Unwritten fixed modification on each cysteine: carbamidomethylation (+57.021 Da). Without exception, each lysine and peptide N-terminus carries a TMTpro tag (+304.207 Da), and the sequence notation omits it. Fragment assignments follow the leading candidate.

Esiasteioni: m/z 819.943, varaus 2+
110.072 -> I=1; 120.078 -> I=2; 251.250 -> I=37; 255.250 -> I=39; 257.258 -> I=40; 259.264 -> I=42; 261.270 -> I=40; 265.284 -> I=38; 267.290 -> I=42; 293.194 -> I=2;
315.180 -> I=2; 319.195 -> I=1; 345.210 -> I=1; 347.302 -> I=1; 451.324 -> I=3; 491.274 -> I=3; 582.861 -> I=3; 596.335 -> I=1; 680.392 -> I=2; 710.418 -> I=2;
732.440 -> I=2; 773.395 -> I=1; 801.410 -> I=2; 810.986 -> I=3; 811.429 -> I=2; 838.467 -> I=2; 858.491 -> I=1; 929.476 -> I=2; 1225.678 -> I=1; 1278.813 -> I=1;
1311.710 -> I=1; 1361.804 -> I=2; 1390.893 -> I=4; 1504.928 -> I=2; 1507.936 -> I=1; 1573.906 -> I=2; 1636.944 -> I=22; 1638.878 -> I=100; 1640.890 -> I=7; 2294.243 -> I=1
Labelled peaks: 451.32 (y1) | 710.42 (y3) | 838.47 (y5) | 491.27 (b2) | 801.41 (b4) | 929.48 (b6) | 811.43 (precursor-NH3^2+) | 1638.88 (precursor) | 120.08 (Imm-F)
First choice: ADYFGACVK, high, 90%
PTMs: only the fixed ones; Intensity explained: 25%; Backbone bonds with an ion: 4 of 8

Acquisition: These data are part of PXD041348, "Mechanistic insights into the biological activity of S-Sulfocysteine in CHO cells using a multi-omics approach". Organism: Cricetulus griseus. Experimental condition: run type: fraction series; strain: CHO-K1 GS; material: cells; extract: tryptic peptides, high pH reversed-phase fraction; fraction: fraction 3. enzyme=trypsin. Spectrometer: timsTOF Pro.